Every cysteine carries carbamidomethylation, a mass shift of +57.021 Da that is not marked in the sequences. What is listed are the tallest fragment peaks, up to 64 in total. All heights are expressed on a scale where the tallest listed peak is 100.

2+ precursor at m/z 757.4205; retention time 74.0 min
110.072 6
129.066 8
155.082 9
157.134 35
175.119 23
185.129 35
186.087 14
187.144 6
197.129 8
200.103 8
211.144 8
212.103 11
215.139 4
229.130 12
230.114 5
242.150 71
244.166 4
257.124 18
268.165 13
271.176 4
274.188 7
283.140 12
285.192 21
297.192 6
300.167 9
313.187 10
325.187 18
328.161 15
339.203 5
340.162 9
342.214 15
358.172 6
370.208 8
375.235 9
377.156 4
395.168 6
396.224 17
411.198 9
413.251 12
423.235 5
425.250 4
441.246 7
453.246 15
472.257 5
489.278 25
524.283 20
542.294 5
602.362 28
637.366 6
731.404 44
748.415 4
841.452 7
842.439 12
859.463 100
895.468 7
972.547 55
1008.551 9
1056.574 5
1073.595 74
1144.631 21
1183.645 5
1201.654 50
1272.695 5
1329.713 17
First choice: KGDQILSVNGVDLR (low, 60%)
Neutral mass: 1512.826 Da
Marked peaks: 859.46 y8 | 972.55 y9 | 175.12 y1 | 524.28 b5-H2O | 283.14 b3-H2O | 842.44 y8-NH3 | 411.20 b4-H2O | 370.21 internal VNGV | 841.45 y8-H2O | 637.37 b6-H2O | 358.17 internal SVNG | 542.29 b5 | 271.18 y2-NH3 | 748.42 p-H2O 2+

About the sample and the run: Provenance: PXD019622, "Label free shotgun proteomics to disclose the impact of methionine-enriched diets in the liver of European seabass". The sample analysed here came from Dicentrarchus labrax. Sample details: material: liver; time: 85 days of feeding. Proteins were proteolysed with trypsin. Mass spectrometer used: Q Exactive.